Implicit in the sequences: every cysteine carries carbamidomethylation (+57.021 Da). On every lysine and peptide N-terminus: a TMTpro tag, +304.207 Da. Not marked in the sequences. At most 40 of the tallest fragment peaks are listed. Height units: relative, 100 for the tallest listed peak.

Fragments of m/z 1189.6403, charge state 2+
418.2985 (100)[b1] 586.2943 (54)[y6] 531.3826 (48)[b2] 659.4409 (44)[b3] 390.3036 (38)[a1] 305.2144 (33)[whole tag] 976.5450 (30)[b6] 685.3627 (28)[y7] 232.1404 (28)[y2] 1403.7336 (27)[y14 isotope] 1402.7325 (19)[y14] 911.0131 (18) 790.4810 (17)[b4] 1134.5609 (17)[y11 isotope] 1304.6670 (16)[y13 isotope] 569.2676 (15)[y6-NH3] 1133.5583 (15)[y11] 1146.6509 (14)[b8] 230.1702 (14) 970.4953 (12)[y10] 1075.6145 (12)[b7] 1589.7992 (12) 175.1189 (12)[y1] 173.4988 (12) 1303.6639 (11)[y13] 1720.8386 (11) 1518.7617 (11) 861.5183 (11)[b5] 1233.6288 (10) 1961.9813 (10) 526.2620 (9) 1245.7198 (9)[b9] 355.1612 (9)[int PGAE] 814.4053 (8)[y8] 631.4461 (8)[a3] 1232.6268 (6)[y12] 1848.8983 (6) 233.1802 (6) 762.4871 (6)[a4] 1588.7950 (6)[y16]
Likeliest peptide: LLQMADVAVYGVEVPGAEGR
Estimated confidence: 0.99
Could also be: none in contention
Mods: only the fixed ones; Monoisotopic mass: 2377.2636 Da; Error: +1.0 ppm; Bonds covered: 15 of 19; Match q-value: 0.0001; Order not fixed by the main ion series: G11-V12, P15-E18

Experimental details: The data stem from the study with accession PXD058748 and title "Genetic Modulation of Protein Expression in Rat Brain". The sample under study is from Rattus norvegicus. Conditions of this sample: material: whole brain. Enzyme: trypsin. MS instrument: Orbitrap Fusion | fragmentation: HCD.